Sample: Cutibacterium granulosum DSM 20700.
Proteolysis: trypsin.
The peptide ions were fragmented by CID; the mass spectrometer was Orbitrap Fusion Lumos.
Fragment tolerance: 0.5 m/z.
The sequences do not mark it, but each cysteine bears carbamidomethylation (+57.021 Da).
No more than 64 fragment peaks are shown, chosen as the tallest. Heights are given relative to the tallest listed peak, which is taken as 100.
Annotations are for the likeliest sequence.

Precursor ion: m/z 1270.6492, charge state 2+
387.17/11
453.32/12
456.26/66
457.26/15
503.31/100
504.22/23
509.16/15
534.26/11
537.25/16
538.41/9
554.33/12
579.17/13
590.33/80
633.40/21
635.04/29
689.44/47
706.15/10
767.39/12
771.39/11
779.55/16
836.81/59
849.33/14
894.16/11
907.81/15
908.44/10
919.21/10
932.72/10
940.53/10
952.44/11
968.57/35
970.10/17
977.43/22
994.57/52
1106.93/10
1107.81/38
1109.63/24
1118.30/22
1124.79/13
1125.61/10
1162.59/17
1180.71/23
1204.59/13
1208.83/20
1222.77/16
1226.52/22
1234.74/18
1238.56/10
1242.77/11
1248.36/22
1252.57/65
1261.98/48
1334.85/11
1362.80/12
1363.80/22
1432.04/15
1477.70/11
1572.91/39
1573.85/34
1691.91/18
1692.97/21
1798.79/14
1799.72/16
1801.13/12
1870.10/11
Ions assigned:
456.26  b(4)
1261.98  prec-H2O²⁺
689.44  y(6)
1572.91  y(14)
968.57  b(9)
1573.85  y(14)+i
1109.63  y(9)
1692.97  b(16)+i
1208.83  y(10)
1691.91  b(16)
1162.59  b(11)
970.10  y(18)-H2O²⁺
457.26  b(4)+i
849.33  y(7)
1870.10  y(17)
940.53  a(9)
Peptide: IRADQSAPEGHGLVLFCTADNLR
Conf.: 90%
Modified residues: only the fixed ones
Elemental formula: C108H174N34O35S
Precursor mass error: +9.3 ppm
Matched intensity: 30%
Bonds covered: 8 of 22
Protein: Aspartate-semialdehyde dehydrogenase (asd, U1EYL2)
Protein's organism: Cutibacterium granulosum
Residues the ladder does not order: I1-D4, Q5-S6, A7-E9, G10-H11, G12-L13, L15-F16, T18-R23